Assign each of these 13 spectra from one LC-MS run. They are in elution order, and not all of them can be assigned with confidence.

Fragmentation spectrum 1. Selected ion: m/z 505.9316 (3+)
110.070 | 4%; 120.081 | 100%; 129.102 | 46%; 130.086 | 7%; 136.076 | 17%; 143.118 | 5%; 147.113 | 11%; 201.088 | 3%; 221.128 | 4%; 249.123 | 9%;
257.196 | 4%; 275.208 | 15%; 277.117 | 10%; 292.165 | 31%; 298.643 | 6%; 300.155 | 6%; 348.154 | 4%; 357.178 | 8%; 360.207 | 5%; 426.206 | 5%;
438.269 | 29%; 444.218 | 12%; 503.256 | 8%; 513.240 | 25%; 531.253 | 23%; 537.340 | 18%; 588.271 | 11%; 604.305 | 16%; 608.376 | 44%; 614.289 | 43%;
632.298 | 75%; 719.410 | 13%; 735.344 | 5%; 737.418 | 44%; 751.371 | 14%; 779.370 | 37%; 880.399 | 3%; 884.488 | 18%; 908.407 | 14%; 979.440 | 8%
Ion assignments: 147.113 (y1 +K), 275.208 (y2 +K), 438.269 (y3 +Y), 537.340 (y4 +V), 608.376 (y5 +A), 737.418 (y6 +E), 884.488 (y7 +F), 444.218 (b4), 531.253 (b5 +S), 632.298 (b6 +T), 779.370 (b7 +F), 908.407 (b8 +E), 979.440 (b9 +A), 129.102 (y1-H2O), 130.086 (y1-NH3), 257.196 (y2-H2O), 719.410 (y6-H2O), 360.207 (y6-H2O++), 426.206 (b4-H2O), 513.240 (b5-H2O), 614.289 (b6-H2O), 503.256 (a5), 604.305 (a6), 751.371 (a7), 201.088 (int(AE)), 221.128 (int(TF-CO)), 249.123 (int(TF)), 277.117 (int(FE)), 292.165 (int(YK)), 300.155 (int(EAV)), 348.154 (int(FEA)), 120.081 (imm F), 136.076 (imm Y)
Putative IDs:
* RAESSTFEAVYKK: 99%

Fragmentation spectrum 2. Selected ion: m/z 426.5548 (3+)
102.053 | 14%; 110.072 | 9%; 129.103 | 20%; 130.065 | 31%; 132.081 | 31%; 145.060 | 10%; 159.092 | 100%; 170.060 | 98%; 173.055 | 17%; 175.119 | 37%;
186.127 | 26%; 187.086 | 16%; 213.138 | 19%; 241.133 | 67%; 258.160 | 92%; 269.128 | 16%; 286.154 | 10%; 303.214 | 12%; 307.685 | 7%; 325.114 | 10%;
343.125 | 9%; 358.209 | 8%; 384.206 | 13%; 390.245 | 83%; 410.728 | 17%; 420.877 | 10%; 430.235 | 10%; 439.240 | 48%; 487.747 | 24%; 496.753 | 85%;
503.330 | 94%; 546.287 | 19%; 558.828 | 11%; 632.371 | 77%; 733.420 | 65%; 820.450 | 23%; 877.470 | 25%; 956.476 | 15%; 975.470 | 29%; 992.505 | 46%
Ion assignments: 877.470 (y7), 439.240 (y7++), 992.505 (y8 +D), 496.753 (y8++), 546.287 (y9++ +V), 286.154 (b2 +WV), 129.103 (y1-H2O), 430.235 (y7-H2O++), 975.470 (y8-NH3), 487.747 (y8-H2O++), 258.160 (a2), 420.877 (precursor-NH3+++), 102.053 (imm E), 159.092 (imm W)
Putative IDs:
* WVDLM[+15.9949]EKNVK: 70%
* none of these: 30%

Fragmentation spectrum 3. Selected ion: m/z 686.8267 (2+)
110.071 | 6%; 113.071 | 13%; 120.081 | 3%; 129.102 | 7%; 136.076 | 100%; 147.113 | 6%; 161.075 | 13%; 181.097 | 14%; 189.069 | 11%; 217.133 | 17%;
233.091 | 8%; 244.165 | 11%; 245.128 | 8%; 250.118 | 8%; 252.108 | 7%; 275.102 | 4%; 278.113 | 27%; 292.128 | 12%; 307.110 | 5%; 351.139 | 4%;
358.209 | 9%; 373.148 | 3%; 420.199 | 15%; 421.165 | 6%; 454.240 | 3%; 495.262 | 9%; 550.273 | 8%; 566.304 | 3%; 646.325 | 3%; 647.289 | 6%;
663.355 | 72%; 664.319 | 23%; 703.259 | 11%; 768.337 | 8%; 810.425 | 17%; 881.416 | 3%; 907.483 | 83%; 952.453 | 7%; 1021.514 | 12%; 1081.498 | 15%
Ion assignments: 147.113 (y1 +K), 244.165 (y2 +P), 358.209 (y3 +N), 495.262 (y4 +H), 566.304 (y5 +A), 663.355 (y6 +P), 810.425 (y7 +F), 907.483 (y8 +P), 454.240 (y8++), 1021.514 (y9 +N), 189.069 (b2 +GM), 129.102 (y1-H2O), 646.325 (y6-NH3), 161.075 (a2), 217.133 (int(PF-CO)), 245.128 (int(PF)), 250.118 (int(YN-CO)), 252.108 (int(HN)), 278.113 (int(YN)), 420.199 (int(PAHN)), 550.273 (int(PFPAH)), 664.319 (int(PFPAHN)), 110.071 (imm H), 120.081 (imm F), 136.076 (imm Y)
Putative IDs:
* GMYNPFPAHNPK: 99%

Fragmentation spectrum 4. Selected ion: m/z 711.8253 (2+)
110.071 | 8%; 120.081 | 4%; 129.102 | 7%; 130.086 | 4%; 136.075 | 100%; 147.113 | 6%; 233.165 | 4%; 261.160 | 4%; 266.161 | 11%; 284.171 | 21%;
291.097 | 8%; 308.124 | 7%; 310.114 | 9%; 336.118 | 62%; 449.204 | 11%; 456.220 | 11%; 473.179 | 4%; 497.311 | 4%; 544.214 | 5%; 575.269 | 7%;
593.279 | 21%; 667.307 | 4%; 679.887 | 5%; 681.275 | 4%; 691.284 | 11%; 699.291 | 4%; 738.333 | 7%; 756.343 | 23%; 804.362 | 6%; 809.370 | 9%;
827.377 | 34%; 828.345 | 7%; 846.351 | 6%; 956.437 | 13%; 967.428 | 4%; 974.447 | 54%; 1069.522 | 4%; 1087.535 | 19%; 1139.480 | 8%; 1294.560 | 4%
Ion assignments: 147.113 (y1 +K), 284.171 (y2 +H), 456.220 (y4 +GD), 593.279 (y5 +H), 756.343 (y6 +Y), 827.377 (y7 +A), 974.447 (y8 +F), 1087.535 (y9 +L), 336.118 (b3 +DGY), 449.204 (b4 +L), 667.307 (b6 +FA), 967.428 (b8 +YH), 1139.480 (b10 +GD), 129.102 (y1-H2O), 130.086 (y1-NH3), 266.161 (y2-H2O), 575.269 (y5-H2O), 738.333 (y6-H2O), 809.370 (y7-H2O), 956.437 (y8-H2O), 1069.522 (y9-H2O), 308.124 (a3), 233.165 (int(LF-CO)), 261.160 (int(LF)), 310.114 (int(HGD)), 473.179 (int(YHGD)), 110.071 (imm H), 120.081 (imm F), 136.075 (imm Y)
Putative IDs:
* DGYLFAYHGDHK: 99%

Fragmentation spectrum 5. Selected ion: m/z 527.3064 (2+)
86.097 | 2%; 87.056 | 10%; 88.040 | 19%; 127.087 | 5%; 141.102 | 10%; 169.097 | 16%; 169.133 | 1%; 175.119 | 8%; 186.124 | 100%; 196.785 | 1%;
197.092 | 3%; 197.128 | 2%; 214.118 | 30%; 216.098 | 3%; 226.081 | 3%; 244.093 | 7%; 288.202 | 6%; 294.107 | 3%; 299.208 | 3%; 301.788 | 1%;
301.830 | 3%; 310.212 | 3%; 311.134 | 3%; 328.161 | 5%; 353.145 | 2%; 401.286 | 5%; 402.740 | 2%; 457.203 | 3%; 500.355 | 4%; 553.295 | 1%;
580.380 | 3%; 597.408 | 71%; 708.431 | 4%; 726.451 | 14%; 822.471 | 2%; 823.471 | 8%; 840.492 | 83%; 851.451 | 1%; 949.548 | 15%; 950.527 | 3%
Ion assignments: 175.119 (y1 +R), 288.202 (y2 +L), 401.286 (y3 +I), 500.355 (y4 +V), 597.408 (y5 +P), 299.208 (y5++), 726.451 (y6 +E), 840.492 (y7 +N), 214.118 (b2 +NV), 328.161 (b3 +N), 457.203 (b4 +E), 580.380 (y5-NH3), 823.471 (y7-NH3), 197.092 (b2-NH3), 311.134 (b3-NH3), 87.056 (a1), 186.124 (a2), 169.133 (int(PV-CO)), 197.128 (int(PV)), 216.098 (int(NE-CO)), 226.081 (int(NE-H2O)), 244.093 (int(NE)), 310.212 (int(PVI)), 86.097 (imm L/I)
Putative IDs:
* NVNEPVILR: 99%

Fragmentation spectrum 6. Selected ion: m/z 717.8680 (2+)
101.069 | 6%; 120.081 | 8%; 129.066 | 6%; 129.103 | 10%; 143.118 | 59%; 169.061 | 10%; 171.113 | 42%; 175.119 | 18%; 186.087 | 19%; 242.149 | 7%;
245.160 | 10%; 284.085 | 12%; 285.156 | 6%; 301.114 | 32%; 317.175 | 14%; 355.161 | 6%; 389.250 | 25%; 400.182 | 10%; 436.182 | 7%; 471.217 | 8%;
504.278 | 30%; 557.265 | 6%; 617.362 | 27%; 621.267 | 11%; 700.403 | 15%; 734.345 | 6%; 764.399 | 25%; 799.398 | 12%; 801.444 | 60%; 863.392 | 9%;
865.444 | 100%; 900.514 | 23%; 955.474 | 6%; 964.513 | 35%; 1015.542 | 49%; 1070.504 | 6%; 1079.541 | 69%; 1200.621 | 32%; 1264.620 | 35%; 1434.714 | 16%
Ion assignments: 175.119 (y1 +R), 389.250 (y3 +TL), 504.278 (y4 +D), 617.362 (y5 +I), 764.399 (y6 +M[+15.9949]), 865.444 (y7 +T), 964.513 (y8 +V), 1079.541 (y9 +D), 1264.620 (y11 +GQ), 171.113 (b2 +AV), 471.217 (b5 +GQD), 700.403 (y6-CH4SO), 801.444 (y7-CH4SO), 900.514 (y8-CH4SO), 1015.542 (y9-CH4SO), 1200.621 (y11-CH4SO), 143.118 (a2), 186.087 (int(GQ)), 285.156 (int(VGQ)), 301.114 (int(GQD)), 400.182 (int(VGQD)), 101.069 (imm Q)
Putative IDs:
* AVGQDVTM[+15.9949]IDTLR: 99%

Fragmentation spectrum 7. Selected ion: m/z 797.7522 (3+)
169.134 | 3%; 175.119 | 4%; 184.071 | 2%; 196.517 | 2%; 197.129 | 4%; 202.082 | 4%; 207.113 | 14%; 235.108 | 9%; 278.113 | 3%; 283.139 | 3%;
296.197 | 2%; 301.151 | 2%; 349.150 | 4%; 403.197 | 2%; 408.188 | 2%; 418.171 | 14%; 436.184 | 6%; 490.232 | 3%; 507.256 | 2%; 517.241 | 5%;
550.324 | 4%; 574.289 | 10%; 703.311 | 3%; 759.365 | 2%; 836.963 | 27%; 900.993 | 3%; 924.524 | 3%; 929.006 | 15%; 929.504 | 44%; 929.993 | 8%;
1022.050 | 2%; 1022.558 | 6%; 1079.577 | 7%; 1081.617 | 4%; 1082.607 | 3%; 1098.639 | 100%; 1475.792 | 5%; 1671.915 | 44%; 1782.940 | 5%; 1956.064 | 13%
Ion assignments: 175.119 (y1 +R), 1098.639 (y11), 1475.792 (y14 +VYD), 1671.915 (y16 +PV), 929.006 (y18++ +GQ), 1956.064 (y19 +V), 1022.050 (y20++ +S), 235.108 (b2 +AY), 349.150 (b3 +N), 436.184 (b4 +S), 1081.617 (y11-NH3), 1782.940 (y17-NH3), 418.171 (b4-H2O), 517.241 (b5-H2O), 703.311 (b7-NH3), 207.113 (a2), 408.188 (a4), 169.134 (int(PV-CO)), 184.071 (int(NS-H2O)), 197.129 (int(PV)), 202.082 (int(NS)), 278.113 (int(YN)), 283.139 (int(GQP)), 296.197 (int(PVV)), 301.151 (int(NSV)), 574.289 (int(PVVYD))
Putative IDs:
* AYNSVGQPVVYDPVGAGATTLRR: 90%

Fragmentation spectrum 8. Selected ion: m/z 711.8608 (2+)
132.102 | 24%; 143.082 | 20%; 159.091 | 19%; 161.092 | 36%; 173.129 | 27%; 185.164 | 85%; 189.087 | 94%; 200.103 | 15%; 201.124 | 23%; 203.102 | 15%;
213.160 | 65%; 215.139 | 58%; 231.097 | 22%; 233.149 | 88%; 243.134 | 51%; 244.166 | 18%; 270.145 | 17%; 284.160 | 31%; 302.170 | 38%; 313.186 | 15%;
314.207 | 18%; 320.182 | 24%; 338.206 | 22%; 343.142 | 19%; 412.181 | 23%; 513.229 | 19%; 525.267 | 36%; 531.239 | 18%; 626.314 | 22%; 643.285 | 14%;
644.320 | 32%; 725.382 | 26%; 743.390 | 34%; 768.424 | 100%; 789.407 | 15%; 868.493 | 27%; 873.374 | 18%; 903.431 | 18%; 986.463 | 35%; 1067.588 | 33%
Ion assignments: 903.431 (y8), 201.124 (b2 +TV), 302.170 (b3 +T), 284.160 (b3-H2O), 173.129 (a2)
Putative IDs:
* TVTAFIDQGLDDK: 90%

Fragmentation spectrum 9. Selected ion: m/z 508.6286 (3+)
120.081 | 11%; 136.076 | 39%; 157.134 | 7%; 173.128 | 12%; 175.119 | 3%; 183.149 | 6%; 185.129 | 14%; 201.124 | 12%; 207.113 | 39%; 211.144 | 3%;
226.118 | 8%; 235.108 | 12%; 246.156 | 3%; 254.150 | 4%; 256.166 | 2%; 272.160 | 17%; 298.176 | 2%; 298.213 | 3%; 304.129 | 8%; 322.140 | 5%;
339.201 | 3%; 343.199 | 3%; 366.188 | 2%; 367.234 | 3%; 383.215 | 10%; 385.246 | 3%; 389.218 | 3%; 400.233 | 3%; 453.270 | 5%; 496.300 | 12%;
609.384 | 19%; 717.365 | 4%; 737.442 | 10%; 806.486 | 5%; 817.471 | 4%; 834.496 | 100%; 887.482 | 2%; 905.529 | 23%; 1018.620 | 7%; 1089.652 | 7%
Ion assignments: 175.119 (y1 +R), 246.156 (y2 +A), 383.215 (y3 +H), 496.300 (y4 +I), 609.384 (y5 +L), 737.442 (y6 +Q), 834.496 (y7 +P), 905.529 (y8 +A), 453.270 (y8++), 1018.620 (y9 +L), 1089.652 (y10 +A), 235.108 (b2 +AY), 322.140 (b3 +S), 366.188 (y3-NH3), 817.471 (y7-NH3), 304.129 (b3-H2O), 207.113 (a2), 157.134 (int(LA-CO)), 173.128 (int(SL-CO)), 185.129 (int(LA)), 201.124 (int(SL)), 226.118 (int(PQ)), 254.150 (int(SLA-H2O)), 256.166 (int(ALA)), 272.160 (int(SLA)), 298.213 (int(LAL)), 339.201 (int(PQL)), 385.246 (int(SLAL)), 136.076 (imm Y)
Putative IDs:
* AYSLALAPQLIHAR: 99%

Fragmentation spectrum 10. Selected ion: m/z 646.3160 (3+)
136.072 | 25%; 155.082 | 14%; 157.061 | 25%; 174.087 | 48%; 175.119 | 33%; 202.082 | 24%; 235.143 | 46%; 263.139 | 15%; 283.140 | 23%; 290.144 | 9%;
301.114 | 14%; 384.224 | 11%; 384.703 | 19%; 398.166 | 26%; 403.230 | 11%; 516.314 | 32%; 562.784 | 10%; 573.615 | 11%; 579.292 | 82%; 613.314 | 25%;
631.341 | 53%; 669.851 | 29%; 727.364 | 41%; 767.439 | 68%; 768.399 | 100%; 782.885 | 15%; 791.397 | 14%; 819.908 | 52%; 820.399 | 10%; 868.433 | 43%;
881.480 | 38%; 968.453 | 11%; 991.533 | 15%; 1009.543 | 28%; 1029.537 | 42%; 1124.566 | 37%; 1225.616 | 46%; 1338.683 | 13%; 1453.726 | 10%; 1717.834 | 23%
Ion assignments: 175.119 (y1 +R), 290.144 (y2 +D), 403.230 (y3 +I), 516.314 (y4 +L), 631.341 (y5 +D), 768.399 (y6 +H), 384.703 (y6++), 881.480 (y7 +I), 1009.543 (y8 +Q), 1124.566 (y9 +D), 562.784 (y9++), 1225.616 (y10 +T), 613.314 (y10++), 669.851 (y11++ +L), 1453.726 (y12 +D), 727.364 (y12++), 791.397 (y13++ +Q), 819.908 (y14++ +G), 868.433 (y15++ +P), 579.292 (y15+++), 202.082 (b2 +NS), 991.533 (y8-H2O), 782.885 (y13-NH3++), 1717.834 (y15-H2O), 174.087 (a2), 155.082 (int(PG)), 283.140 (int(PGQ)), 301.114 (int(GQD)), 398.166 (int(PGQD))
Putative IDs:
* NSPGQDLTDQIHDLIDR: 99%

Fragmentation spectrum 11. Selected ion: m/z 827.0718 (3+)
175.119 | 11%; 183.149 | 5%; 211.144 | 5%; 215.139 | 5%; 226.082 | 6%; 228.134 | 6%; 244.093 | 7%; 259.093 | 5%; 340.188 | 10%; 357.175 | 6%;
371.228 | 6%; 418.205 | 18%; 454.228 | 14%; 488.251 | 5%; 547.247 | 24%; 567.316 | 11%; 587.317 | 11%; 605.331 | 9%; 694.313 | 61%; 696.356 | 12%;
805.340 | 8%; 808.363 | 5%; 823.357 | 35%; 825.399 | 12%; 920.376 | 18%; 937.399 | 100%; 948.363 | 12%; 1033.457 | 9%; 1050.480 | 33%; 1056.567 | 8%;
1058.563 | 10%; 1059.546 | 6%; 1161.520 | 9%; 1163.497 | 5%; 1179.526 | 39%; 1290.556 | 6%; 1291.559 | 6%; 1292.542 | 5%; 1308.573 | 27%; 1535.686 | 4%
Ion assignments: 175.119 (y1 +R), 418.205 (y3 +NE), 547.247 (y4 +E), 694.313 (y5 +F), 823.357 (y6 +E), 937.399 (y7 +N), 1050.480 (y8 +I), 1179.526 (y9 +E), 1308.573 (y10 +E), 1535.686 (y12 +NL), 371.228 (b4), 605.331 (b6 +SF), 1058.563 (b10), 805.340 (y6-H2O), 920.376 (y7-NH3), 1033.457 (y8-NH3), 1161.520 (y9-H2O), 1290.556 (y10-H2O), 1291.559 (y10-NH3), 587.317 (b6-H2O), 183.149 (int(PL-CO)), 211.144 (int(PL)), 226.082 (int(EN-H2O)), 228.134 (int(NL)), 244.093 (int(EN)), 259.093 (int(EE)), 340.188 (int(PLE)), 357.175 (int(LEN)), 454.228 (int(PLEN)), 567.316 (int(PLENL)), 696.356 (int(PLENLE))
Putative IDs:
* LGVTSFPLENLEEINEFENER: 99%

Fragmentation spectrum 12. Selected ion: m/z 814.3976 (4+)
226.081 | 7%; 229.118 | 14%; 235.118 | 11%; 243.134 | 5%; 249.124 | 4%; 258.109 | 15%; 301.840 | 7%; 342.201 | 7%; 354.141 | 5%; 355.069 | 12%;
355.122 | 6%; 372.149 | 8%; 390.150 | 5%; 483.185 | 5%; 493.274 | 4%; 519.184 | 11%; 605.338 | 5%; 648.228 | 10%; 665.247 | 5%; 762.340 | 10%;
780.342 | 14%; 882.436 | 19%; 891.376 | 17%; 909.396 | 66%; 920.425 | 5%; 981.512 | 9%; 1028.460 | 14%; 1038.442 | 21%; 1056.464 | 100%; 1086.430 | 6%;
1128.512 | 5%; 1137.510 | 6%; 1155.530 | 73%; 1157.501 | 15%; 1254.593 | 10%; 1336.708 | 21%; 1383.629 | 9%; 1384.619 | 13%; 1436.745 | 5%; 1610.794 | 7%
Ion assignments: 665.247 (y5), 243.134 (b2 +EL), 493.274 (b4 +LH), 780.342 (b7 +DGD), 909.396 (b8 +E), 1056.464 (b9 +F), 1155.530 (b10 +V), 1254.593 (b11 +V), 1383.629 (b12 +E), 258.109 (y2-H2O), 372.149 (y3-H2O), 648.228 (y5-NH3), 762.340 (b7-H2O), 891.376 (b8-H2O), 1038.442 (b9-H2O), 1137.510 (b10-H2O), 1028.460 (a9), 229.118 (int(VE)), 235.118 (int(PH)), 342.201 (int(VEI)), 519.184 (int(M[+15.9949]QNE)), 605.338 (int(PHIGSL))
Putative IDs:
* ELLHDGDEFVVEILPHIGSLYNVM[+15.9949]QNEQ: 90%

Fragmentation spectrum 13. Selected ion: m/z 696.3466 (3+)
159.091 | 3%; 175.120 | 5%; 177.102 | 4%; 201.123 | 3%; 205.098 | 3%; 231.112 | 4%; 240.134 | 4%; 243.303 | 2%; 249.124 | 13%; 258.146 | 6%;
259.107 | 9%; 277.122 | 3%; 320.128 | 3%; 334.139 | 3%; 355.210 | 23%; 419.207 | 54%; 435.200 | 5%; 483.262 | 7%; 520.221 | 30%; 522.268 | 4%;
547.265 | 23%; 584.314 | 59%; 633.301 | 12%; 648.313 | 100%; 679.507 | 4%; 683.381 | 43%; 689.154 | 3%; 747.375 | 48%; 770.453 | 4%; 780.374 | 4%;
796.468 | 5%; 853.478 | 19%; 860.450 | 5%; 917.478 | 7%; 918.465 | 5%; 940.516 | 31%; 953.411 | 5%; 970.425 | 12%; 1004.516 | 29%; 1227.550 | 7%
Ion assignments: 175.120 (y1 +R), 419.207 (y3 +PM[+15.9949]), 547.265 (y4 +Q), 648.313 (y5 +T), 747.375 (y6 +V), 860.450 (y7 +L), 917.478 (y8 +G), 1004.516 (y9 +S), 277.122 (b2 +EF), 334.139 (b3 +G), 970.425 (b9), 1227.550 (b12 +ISG), 355.210 (y3-CH4SO), 483.262 (y4-CH4SO), 584.314 (y5-CH4SO), 683.381 (y6-CH4SO), 796.468 (y7-CH4SO), 940.516 (y9-CH4SO), 259.107 (b2-H2O), 520.221 (b5-H2O), 633.301 (b6-H2O), 780.374 (b7-H2O), 249.124 (a2), 177.102 (int(FG-CO)), 201.123 (int(IS)), 205.098 (int(FG)), 240.134 (int(GIS-H2O)), 258.146 (int(GIS))
Putative IDs:
* EFGFGLFDGISGLVTQPM[+15.9949]R: 99%

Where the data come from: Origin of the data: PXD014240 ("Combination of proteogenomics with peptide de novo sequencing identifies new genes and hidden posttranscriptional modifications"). organism=Sordaria macrospora. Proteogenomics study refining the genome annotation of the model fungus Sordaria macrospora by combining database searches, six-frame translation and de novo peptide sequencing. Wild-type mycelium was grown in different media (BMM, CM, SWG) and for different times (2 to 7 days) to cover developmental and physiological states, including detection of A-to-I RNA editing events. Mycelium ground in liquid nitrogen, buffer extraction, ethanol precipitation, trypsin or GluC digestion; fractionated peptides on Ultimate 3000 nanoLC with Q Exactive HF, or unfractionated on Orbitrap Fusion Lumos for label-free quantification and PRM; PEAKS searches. Recorded for this sample: strain: R19027 (wild type); genotype: wild type; genome: PRJNA391581; material: mycelium; time: 7 days; medium: BMM liquid medium; method: trypsin digestion, pH 8. enzyme=trypsin.